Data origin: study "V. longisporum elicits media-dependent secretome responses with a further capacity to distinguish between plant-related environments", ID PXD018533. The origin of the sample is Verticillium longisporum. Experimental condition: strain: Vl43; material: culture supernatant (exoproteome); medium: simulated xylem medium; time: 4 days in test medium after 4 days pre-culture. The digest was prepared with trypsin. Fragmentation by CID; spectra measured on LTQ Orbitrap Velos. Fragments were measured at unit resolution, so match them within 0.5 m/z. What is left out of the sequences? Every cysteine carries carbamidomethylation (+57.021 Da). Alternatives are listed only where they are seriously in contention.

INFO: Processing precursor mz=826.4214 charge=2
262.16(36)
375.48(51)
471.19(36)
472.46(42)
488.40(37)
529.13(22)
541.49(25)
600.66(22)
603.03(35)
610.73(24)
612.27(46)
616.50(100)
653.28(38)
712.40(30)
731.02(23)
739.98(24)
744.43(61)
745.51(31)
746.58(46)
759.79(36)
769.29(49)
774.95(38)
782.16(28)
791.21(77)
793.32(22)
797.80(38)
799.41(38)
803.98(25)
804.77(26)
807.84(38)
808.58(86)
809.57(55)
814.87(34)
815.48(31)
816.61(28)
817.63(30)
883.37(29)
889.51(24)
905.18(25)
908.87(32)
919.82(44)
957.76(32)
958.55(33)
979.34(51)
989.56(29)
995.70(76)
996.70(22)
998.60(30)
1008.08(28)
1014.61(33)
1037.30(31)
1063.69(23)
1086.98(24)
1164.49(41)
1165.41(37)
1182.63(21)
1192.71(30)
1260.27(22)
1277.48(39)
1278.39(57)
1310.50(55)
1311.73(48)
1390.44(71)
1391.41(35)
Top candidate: DLIEWSYEGALLSR - 99%
Mods: none | Calculated mass: 1650.8253 Da | Precursor error: +1.8 ppm | Bonds covered: 9 of 13 | Measured neutral mass: 1650.828 Da | Residues whose order the peaks leave open: D1-L2, Y7-E8, G9-A10, S13-R14
Ion assignments: 262.16 y2, 375.48 y3, 488.40 y4, 616.50 y6, 995.70 y9, 1310.50 y11, 712.40 y12^2, 471.19 b4, 744.43 b6, 1164.49 b10, 1277.48 b11, 541.49 y5-H2O, 889.51 b7-H2O, 817.63 prec-H2O^2, 996.70 y9 13C, 1165.41 b10 13C